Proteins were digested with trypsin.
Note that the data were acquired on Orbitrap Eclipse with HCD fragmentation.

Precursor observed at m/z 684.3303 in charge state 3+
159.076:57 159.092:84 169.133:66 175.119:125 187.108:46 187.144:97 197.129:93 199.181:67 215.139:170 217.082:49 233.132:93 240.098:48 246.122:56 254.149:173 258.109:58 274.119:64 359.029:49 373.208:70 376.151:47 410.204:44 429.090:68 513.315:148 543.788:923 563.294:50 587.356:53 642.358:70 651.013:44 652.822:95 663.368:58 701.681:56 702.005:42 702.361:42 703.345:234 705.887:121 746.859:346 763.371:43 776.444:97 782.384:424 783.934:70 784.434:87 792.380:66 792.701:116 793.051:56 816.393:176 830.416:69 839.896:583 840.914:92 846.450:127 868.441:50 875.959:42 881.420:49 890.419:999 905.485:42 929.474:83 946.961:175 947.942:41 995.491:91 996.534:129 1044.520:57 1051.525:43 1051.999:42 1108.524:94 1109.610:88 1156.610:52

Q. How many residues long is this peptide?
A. Its length is 19 residues.

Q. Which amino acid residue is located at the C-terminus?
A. Arginine (R)

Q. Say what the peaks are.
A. 159.08 is b2 | 175.12 is y1 | 187.14 is int(TI-CO) | 197.13 is int(TI-H2O) | 215.14 is int(TI) | 217.08 is int(TD) | 254.15 is b3-H2O | 373.21 is b4 | 543.79 is y9(2+) | 587.36 is y5 | 703.35 is y12(2+) | 746.86 is y13(2+) | 782.38 is y14(2+) | 839.90 is y15(2+) | 881.42 is y16-H2O(2+) | 890.42 is y16(2+) | 946.96 is y17(2+)

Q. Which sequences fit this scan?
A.
1. GTITDASGFDPMRDAEVLR (confident)

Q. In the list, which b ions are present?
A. b2 and b4.

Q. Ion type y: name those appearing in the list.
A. y1, y5, y9, y12, y13, y14, y15, y16 and y17.

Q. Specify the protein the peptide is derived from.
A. Annexin (Anxa11, G3HHA9), residues 190 to 208.